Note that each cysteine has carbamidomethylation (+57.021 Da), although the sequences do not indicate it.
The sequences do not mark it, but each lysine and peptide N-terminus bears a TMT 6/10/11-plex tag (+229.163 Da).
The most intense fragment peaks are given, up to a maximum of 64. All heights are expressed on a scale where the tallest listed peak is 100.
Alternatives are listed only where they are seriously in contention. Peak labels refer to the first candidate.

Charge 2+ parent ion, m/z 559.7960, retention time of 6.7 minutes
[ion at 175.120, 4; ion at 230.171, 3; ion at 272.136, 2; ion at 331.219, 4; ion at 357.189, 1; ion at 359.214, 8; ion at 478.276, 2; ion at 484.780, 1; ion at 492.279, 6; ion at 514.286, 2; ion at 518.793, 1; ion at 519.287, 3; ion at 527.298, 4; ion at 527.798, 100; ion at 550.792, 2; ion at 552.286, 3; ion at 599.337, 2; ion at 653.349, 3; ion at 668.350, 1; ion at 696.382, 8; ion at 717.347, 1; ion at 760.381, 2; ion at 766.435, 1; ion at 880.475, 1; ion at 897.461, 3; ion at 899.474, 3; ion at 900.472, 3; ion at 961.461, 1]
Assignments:
175.120: y1+ +R
760.381: y6+
359.214: b1+ +E
717.347: b4+ +PM[Oxidation]N
272.136: y2-NH3+
696.382: y6-CH4SO+
653.349: b4-CH4SO+
766.435: b5-CH4SO+
880.475: b6-CH4SO+
331.219: a1+
527.798: precursor-CH4SO++
550.792: precursor-H2O++
230.171: intact tag
Possible identities:
1. EPM[Oxidation]NINR - 0.90
Molecular formula: C43[13C]4H80N13[15N]O15S; Explained intensity: 78%; Cleavages seen: 3 of 6; Source protein: Flagellar associated protein (CHLRE_02g077750v5, A0A2K3E094); Observed mass: 1117.577 Da

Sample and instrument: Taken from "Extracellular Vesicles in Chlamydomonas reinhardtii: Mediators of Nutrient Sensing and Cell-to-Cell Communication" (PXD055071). Source organism: Chlamydomonas reinhardtii. Sample details: material: extracellular vesicles from culture medium. Digest: trypsin. Peptides were fragmented with HCD and the spectra were recorded on Orbitrap Fusion.